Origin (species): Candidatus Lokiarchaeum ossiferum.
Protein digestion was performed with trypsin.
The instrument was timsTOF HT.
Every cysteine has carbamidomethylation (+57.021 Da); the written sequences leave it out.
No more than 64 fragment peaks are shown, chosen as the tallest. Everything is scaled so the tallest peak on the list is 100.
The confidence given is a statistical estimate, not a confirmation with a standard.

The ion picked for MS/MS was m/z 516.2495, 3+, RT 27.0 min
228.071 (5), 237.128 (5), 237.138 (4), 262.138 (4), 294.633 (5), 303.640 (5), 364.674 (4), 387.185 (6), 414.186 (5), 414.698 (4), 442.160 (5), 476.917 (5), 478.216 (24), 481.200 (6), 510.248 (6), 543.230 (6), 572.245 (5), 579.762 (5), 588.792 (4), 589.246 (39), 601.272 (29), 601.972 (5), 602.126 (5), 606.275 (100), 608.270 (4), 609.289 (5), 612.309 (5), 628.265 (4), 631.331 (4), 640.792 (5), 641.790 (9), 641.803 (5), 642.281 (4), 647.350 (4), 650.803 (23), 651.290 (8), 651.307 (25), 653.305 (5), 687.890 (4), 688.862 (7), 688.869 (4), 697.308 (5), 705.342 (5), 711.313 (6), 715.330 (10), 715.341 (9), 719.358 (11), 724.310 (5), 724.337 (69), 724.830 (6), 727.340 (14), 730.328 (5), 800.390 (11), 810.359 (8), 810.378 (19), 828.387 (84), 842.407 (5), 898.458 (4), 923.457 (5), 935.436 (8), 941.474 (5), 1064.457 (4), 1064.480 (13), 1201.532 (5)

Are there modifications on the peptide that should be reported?
No, none to report.

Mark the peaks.
  606.275 y5
  828.387 b7
  724.337 y12^2
  589.246 y5-NH3
  601.272 y10^2
  651.307 y11^2 iso1
  478.216 y4
  650.803 y11^2
  810.378 b7-H2O
  727.340 b6
  1064.480 y9
  800.390 a7
  719.358 y6
  715.330 y12-H2O^2
  935.436 y8
  510.248 precursor-H2O^3
  1201.532 y10
  612.309 b5
  641.803 y11-H2O^2
  303.640 y5^2
  923.457 b8-H2O
  941.474 b8
  294.633 y5-H2O^2
  262.138 y2
  642.281 y11-NH3^2
  414.698 b7^2

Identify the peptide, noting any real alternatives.
VFVHEDTIQDTDK
Chance of being right: 0.99

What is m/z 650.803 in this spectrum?
The signal at m/z 650.803 corresponds to y11^2, namely the last 11 residues (VHEDTIQDTDK), charge 2+.

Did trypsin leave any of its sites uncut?
None present.

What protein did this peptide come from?
Ferredoxin-type protein NapF (NEF87_004056, A0ABY6HW74), residues 146 to 158.

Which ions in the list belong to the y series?
y2, y4, y5, y6, y8, y9, y10, y11 and y12.